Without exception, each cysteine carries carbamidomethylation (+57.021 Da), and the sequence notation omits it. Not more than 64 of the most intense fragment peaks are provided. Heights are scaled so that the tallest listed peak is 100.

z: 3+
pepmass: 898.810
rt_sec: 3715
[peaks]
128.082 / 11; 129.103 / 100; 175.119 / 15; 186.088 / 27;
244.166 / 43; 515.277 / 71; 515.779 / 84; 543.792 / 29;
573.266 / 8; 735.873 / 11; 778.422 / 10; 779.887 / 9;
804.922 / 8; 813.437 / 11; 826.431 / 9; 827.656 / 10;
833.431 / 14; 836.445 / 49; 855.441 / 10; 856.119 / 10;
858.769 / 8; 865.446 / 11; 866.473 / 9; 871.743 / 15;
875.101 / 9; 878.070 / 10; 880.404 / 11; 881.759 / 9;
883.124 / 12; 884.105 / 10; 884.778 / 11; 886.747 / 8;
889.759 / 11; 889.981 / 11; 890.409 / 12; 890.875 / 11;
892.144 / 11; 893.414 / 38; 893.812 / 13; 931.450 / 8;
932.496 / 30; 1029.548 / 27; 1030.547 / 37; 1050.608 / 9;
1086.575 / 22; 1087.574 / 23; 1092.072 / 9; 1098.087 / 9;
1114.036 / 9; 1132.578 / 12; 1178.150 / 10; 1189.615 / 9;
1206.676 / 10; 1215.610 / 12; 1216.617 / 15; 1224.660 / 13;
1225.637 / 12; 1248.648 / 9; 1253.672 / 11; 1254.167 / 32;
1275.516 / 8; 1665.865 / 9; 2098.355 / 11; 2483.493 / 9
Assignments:
- y1 +R, 175.119
- y8, 778.422
- y10 +PG, 932.496
- y11 +P, 1029.548
- y11++, 515.277
- y12 +G, 1086.575
- y12++, 543.792
- y13 +E, 1215.610
- y16++ +PSA, 735.873
- b10, 1050.608
- b12 +SS, 1224.660
- b16++, 804.922
- b17 +G, 1665.865
- b17++, 833.431
- b12-H2O, 1206.676
- y11++ isotope, 515.779
- y12 isotope, 1087.574
- y13 isotope, 1216.617
Peptide: AKAADRLPNLSSPSAEGPPGPPSGPAPR, probability 90%
Modified residues: none
Intensity explained: 36%
Bonds covered: 8 of 27
Protein: Target of Myb1 membrane trafficking protein (TOM1, O60784)
Residues: 451-478
Species: Homo sapiens
Observed mass: 2693.408 Da

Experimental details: The sample derives from Homo sapiens. Sample details: strain: K562; material: cytoplasmic fraction; extract: total protein; method: nanoLC-MS/MS Q Exactive Plus, data-dependent. Digestion enzyme: trypsin. Fragmentation was carried out by HCD.